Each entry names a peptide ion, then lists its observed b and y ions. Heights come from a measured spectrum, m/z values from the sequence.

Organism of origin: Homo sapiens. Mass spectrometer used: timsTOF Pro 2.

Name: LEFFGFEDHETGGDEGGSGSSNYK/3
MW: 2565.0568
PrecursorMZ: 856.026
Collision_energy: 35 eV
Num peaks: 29
243.1339 43 b2
310.1761 59 y2
390.2024 59 b3
511.2511 41 y4
537.2708 63 b4
579.2389 43 y12++
594.2922 24 b5
598.2831 41 y5
655.3046 48 y6
705.3041 33 b12++
722.7948 34 y15++
741.3607 30 b6
742.3366 25 y7
791.3242 36 y16++
799.3581 53 y8
855.8495 39 b15++
856.3795 32 y9
870.4033 26 b7
884.3603 45 b16++
956.3870 34 b18++
985.4221 17 y10
985.4302 24 b8
1015.4039 100 y20++
1088.9381 89 y21++
1128.9513 52 b22++
1162.4724 37 y22++
1214.4919 15 y13
1226.9937 39 y23++
1315.5397 16 y14

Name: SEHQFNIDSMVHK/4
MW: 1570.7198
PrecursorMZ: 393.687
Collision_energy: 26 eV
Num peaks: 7
284.1717 63 y2
383.2401 41 y3
482.1994 33 b4
514.2806 43 y4
716.3396 100 y6
743.3107 75 b6
829.4236 10 y7

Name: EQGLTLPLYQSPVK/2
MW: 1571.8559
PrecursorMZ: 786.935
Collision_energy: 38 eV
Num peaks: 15
315.1299 40 b3
343.2340 34 y3
428.2140 44 b4
430.2660 28 y4
529.2617 39 b5
558.3246 26 y5
642.3457 36 b6
721.3879 33 y6
739.3985 15 b7
931.5247 100 y8
1015.5459 43 b9
1044.6088 28 y9
1145.6565 11 y10
1258.7406 10 y11
1315.7620 33 y12

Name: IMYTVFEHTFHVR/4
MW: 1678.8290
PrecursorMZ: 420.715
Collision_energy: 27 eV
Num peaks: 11
245.1318 31 b2
411.2463 53 y3
463.2356 74 y7++
509.2428 47 b4
536.7698 100 y8++
558.3147 50 y4
586.3040 75 y9++
659.3624 50 y5
796.4213 47 y6
925.4639 46 y7
1072.5323 68 y8

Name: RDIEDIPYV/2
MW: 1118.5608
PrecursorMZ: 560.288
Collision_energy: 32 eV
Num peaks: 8
281.1496 30 y2
378.2024 21 y3
385.2194 28 b3
491.2864 30 y4
514.2620 29 b4
629.2889 100 b5
742.3730 54 b6
1002.4891 27 b8

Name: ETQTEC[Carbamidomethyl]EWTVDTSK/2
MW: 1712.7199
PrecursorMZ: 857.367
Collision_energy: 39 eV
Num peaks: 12
335.1925 50 y3
450.2195 88 y4
549.2878 50 y5
589.2464 31 b5
650.3356 100 y6
749.2770 36 b6
836.4149 40 y7
878.3196 55 b7
965.4575 34 y8
1064.3989 30 b8
1125.4882 69 y9
1254.5306 38 y10

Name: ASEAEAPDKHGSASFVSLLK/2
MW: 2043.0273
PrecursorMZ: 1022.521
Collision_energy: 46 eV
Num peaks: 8
260.1969 67 y2
460.3130 73 y4
559.2358 74 b6
706.4498 54 y6
771.3156 88 b8
864.5189 42 y8
1008.5724 100 y10
1180.5229 32 b12

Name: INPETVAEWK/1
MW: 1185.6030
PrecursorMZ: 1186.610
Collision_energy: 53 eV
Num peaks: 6
462.2347 62 y3
632.3402 100 y5
725.3828 82 b7
854.4254 23 b8
959.4833 46 y8
1040.5048 52 b9

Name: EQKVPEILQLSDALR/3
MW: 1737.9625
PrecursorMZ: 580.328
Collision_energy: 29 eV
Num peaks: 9
359.2401 60 y3
469.2713 100 b8++
561.2991 52 y5
674.3832 61 y6
711.3672 44 b6
802.4418 89 y7
824.4512 58 b7
937.5353 76 b8
1254.7052 49 y11

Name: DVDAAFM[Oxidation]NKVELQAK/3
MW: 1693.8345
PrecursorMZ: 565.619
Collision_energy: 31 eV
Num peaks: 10
330.1296 89 b3
401.1667 74 b4
459.2926 67 y4
472.2038 97 b5
554.2606 100 b10++
588.3351 6 y5
647.8448 99 y11++
683.3634 69 y12++
687.4036 67 y6
740.8768 67 y13++

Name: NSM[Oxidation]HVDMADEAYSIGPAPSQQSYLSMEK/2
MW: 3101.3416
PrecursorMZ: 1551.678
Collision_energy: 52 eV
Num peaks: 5
494.2279 100 y4
585.2449 58 b5
607.3120 52 y5
700.2719 22 b6
902.3495 38 b8